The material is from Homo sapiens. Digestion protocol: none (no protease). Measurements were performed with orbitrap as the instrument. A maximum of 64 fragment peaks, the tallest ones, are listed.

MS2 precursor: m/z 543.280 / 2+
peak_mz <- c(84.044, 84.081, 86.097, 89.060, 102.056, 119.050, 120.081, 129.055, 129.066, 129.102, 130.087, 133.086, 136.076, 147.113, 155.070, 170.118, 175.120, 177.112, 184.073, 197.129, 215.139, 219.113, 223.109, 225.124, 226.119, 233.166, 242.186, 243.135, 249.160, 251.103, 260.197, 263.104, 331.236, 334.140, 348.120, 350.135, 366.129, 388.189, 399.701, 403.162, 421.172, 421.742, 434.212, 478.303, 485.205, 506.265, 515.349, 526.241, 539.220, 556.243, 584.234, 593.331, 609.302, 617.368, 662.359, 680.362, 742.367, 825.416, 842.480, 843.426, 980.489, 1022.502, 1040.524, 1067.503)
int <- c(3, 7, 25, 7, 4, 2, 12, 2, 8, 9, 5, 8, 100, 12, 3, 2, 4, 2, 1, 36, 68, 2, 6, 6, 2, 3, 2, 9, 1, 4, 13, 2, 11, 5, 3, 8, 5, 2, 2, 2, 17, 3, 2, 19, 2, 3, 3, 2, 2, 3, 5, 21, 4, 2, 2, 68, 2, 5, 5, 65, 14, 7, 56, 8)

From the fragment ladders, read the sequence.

The precursor appears at m/z 543.280 with charge 2+; its neutral mass is 1084.545 Da.

y ladder, starting at 19.018 for water plus a proton, read from the C-terminus:
y1 147.113: +128.095 = K
y2 260.197: +113.084 = L/I
y3 331.236: +71.039 = A
y4 478.303: +147.067 = F
y5 593.331: +115.028 = D
y6 680.362: +87.031 = S
y7 843.426: +163.064 = Y
Step from the final y ion to the whole peptide (MH+): 242.13 = a gap that fits E + L/I, or K + N (order open)

Partial sequence: [gap 242.13]YSDFALK. L = Leu or Ile.

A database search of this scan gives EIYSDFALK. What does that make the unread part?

EI accounts for the 242.13 gap (calc. 242.127).
Calculated mass 1084.544 Da; observed 1084.545 Da.

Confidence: secure, 99%
Fragment assignments: 136.08 Imm-Y, 215.14 a2, 680.36 y6, 843.43 y7, 86.10 Imm-L/I, 593.33 y5, 478.30 y4, 421.17 int SDFA, 260.20 y2, 147.11 y1, 120.08 Imm-F, 331.24 y3, 129.10 y1-H2O, 243.14 b2, 350.14 int SDF, 84.08 Imm-K-NH3, 223.11 int YS-CO, 225.12 b2-H2O, 334.14 int DFA, 825.42 y7-H2O, 130.09 y1-NH3, 366.13 int YSD, 251.10 int YS, 102.06 a1, 348.12 int YSD-H2O, 84.04 Imm-E-H2O, 219.11 int FA, 388.19 b3-H2O, 662.36 y6-H2O, 242.19 y2-H2O, 263.10 int DF